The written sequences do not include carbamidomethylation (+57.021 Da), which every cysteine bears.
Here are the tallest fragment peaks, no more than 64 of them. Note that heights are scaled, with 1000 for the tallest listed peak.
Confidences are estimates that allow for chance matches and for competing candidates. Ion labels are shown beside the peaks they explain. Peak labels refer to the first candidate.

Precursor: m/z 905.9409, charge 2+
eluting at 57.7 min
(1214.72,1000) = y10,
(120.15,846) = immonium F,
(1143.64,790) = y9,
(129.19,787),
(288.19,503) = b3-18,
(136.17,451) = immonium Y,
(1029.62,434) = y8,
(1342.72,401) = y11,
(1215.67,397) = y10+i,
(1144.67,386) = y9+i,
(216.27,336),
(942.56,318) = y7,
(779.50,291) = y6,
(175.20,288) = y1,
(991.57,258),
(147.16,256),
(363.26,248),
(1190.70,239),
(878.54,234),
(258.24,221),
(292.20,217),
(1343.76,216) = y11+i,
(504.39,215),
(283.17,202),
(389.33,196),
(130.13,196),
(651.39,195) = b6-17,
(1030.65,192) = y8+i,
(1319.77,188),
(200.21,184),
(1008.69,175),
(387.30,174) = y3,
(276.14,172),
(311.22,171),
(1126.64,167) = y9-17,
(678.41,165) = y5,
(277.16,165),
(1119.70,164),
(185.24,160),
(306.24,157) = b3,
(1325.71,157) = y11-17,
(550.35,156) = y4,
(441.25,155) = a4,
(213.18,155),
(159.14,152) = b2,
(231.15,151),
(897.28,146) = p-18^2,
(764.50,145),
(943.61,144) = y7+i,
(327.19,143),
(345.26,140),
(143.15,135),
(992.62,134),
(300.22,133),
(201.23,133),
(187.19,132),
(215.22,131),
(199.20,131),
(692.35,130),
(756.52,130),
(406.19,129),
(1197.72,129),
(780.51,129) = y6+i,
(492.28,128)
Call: ASFYQANSYTQYLVR, firm
Mods: none | Molecular formula: C83H119N21O25 | Precursor error: -0.7 ppm | Bonds covered: 12 of 14 | Source protein: Uncharacterized protein (A0A913X7I8) | Species: Exaiptasia diaphana

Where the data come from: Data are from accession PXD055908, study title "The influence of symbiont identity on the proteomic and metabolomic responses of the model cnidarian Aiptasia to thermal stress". Biological source: Exaiptasia diaphana. Sample details: material: host tissue fraction (symbionts removed). Proteolysis: trypsin. Acquisition: HCD on Orbitrap Fusion Lumos. Fragment masses are of low resolution, good to about 0.5 m/z.